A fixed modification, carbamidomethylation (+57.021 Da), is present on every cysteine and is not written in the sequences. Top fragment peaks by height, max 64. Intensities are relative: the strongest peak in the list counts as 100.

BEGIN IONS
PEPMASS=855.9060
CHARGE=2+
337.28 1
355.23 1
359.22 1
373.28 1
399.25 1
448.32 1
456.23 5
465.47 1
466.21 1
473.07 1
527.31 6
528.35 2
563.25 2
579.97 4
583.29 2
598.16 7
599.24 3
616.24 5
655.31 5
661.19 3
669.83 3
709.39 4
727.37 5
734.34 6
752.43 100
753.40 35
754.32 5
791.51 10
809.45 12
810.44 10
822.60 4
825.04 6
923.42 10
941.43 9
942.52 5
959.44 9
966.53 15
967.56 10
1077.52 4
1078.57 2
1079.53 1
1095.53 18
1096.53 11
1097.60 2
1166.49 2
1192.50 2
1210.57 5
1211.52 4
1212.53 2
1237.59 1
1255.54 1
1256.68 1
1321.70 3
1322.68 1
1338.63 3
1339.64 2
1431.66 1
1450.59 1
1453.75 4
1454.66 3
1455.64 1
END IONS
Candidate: EKDQDELTPGAAGHSR, 0.99
Modified residues: none; Explained intensity: 74%; Bonds covered: 11 of 15; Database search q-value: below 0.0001; Precursor neutral mass: 1709.797 Da; Order not shown by the fragments: L7-T8, G10-A11, H14-R16
Peak annotations:
y(3)	399.25
y(4)	456.23
y(5)	527.31
y(7)	655.31
y(8)	752.43
y(10)	966.53
y(11)	1095.53
y(12)	1210.57
y(13)	1338.63
y(13)²⁺	669.83
y(14)	1453.75
y(15)²⁺	791.51
b(5)	616.24
b(8)	959.44
b(12)	1255.54
y(8)-H2O	734.34
y(11)-H2O	1077.52
y(13)-NH3	1321.70
b(8)-H2O	941.43
b(11)-H2O	1166.49
b(12)-H2O	1237.59
b(14)-H2O	1431.66
y(5) M+1	528.35
y(8) M+1	753.40
y(10) M+1	967.56
y(11) M+1	1096.53
y(12) M+1	1211.52
b(12) M+1	1256.68
y(13)-NH3 M+1	1322.68
y(13) M+1	1339.64
y(14) M+1	1454.66

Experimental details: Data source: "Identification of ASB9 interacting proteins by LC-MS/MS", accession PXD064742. In terms of species, the sample is from Mus musculus. Proteins were proteolysed with trypsin. The experiment used LTQ Orbitrap Velos as its mass spectrometer. Fragment tolerance: 0.5 m/z.